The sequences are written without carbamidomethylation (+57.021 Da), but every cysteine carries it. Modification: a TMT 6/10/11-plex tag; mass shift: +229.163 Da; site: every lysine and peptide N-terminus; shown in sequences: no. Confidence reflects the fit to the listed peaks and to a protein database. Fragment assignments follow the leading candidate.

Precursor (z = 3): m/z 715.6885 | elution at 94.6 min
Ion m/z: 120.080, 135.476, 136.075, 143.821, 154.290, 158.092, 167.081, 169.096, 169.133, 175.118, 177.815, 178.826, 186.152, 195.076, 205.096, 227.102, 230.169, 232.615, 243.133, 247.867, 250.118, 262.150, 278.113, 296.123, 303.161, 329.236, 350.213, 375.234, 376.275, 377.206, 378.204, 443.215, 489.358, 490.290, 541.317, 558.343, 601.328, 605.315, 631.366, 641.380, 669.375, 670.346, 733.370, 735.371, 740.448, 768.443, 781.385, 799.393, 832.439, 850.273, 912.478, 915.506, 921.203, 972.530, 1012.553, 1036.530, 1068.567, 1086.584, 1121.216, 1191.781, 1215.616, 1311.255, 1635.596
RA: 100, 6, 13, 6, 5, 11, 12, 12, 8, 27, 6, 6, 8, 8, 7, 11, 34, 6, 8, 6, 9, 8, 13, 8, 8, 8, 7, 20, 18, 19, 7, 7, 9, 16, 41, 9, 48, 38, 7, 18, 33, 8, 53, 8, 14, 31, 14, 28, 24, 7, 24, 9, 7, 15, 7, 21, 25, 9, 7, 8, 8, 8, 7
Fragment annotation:
* 120.08 = imm F
* 158.09 = y1-NH3
* 175.12 = y1
* 205.10 = internal FG
* 227.10 = internal PE
* 230.17 = intact tag
* 243.13 = internal LE
* 262.15 = y2
* 375.23 = y3
* 377.21 = b1
* 490.29 = b2
* 541.32 = b3-CH4SO
* 601.33 = y5
* 605.32 = b3
* 669.38 = b4-CH4SO
* 670.35 = y6-H3PO4
* 733.37 = b4
* 768.44 = b5-CH4SO
* 799.39 = y7-H3PO4
* 832.44 = b5
* 912.48 = y8-H3PO4
* 915.51 = b6-CH4SO
* 972.53 = b7-CH4SO
* 1036.53 = b7
* 1068.57 = y10-H3PO4
Best match: M(ox)IDQVFGVLES(ph)PELSR
Confidence: confident, 99%
Mods: oxidation on M1 and phosphorylation on S11; Formula: C88[13C]4H151N21[15N]O32PS; Calculated monoisotopic mass: 2144.0428 Da; Error: +0.4 ppm; From protein: Centrosomal protein of 170 kDa protein B (CEP170B, Q9Y4F5); Precursor neutral mass: 2144.044 Da

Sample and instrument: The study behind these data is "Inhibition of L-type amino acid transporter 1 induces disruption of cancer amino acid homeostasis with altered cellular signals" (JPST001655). The sample comes from Homo sapiens. Recorded for this sample: material: biliary tract cancer cells; strain: KKU-100; time: 15 min; extract: Fe(III)-IMAC phosphopeptide enrichment. The digesting enzyme was trypsin. The experiment used Q Exactive as its mass spectrometer.